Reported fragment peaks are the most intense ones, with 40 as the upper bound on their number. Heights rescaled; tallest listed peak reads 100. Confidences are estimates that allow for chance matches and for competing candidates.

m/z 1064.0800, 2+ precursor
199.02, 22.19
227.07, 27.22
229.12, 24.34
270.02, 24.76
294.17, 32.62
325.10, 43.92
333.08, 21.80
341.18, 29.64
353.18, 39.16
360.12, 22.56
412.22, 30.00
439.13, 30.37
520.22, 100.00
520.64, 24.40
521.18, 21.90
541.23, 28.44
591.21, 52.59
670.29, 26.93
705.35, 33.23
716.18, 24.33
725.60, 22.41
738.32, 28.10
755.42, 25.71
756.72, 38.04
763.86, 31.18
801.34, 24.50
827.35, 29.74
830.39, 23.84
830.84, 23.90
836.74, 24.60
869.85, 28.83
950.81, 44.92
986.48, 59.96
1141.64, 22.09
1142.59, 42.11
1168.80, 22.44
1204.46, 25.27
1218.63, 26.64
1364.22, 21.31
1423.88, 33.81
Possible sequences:
  KAFDENPALPNLLLAPEFK [0.90]
Chemical formula: C100H155N23O28; Monoisotopic mass: 2126.1412 Da; Explained intensity: 27%; Bonds covered: 5 of 18; From protein: 6-phosphogluconate dehydrogenase, decarboxylating (Tery_1834, Q114I4); Protein's organism: Trichodesmium erythraeum; Observed mass: 2126.145 Da
Ion assignments:
294.17,y2
520.22,y4
1141.64,y10
705.35,b6
986.48,b9
1423.88,b13
591.21,b5 or y5

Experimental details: Sampled organism(s): Trichodesmium erythraeum IMS101. Recorded for this sample: strain: IMS101. The sample was digested using trypsin. Acquisition instrument: Orbitrap Fusion. Expect fragment mass errors of up to 0.5 m/z.